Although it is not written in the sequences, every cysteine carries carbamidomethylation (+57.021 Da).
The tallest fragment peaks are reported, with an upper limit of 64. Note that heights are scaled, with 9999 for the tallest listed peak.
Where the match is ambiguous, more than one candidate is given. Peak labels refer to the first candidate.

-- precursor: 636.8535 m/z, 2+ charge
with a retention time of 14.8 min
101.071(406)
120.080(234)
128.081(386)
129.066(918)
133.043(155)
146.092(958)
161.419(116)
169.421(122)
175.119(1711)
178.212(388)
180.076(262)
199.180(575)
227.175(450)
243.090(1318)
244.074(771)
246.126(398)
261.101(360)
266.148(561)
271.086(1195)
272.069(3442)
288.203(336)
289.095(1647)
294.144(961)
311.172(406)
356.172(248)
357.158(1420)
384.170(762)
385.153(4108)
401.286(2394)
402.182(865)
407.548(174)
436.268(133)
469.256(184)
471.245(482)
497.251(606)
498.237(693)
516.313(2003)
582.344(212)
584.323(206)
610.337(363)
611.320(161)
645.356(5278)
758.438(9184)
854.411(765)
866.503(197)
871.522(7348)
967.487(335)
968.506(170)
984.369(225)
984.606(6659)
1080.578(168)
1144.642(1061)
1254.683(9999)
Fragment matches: y(1) +R (175.119), y(2) +I (288.203), y(3) +L (401.286), y(4) +D (516.313), y(5) +E (645.356), y(6) +L (758.438), y(7) +L (871.522), y(7)^2+ (436.268), y(8) +L (984.606), y(9) +C (1144.642), b(2) +QC (289.095), b(3) +L (402.182), b(2)-H2O (271.086), b(2)-NH3 (272.069), b(3)-H2O (384.170), b(3)-NH3 (385.153), b(4)-H2O (497.251), b(4)-NH3 (498.237), b(5)-H2O (610.337), b(5)-NH3 (611.320), b(7)-H2O (854.411), b(8)-H2O (967.487), b(9)-H2O (1080.578), a(1) (101.071), a(2) (261.101), int(LL-CO) (199.180), int(LL) (227.175), int(LLED) (471.245), imm. C(cam) (133.043)
Likeliest peptide: QCLLLEDLIR 99%
Formula: C55H97N15O17S; Matched intensity: 72%; Order not shown by the fragments: none

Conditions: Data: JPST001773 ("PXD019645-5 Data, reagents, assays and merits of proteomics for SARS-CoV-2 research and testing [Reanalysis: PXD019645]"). Protease used: trypsin. The measurements were made on Orbitrap Fusion Lumos.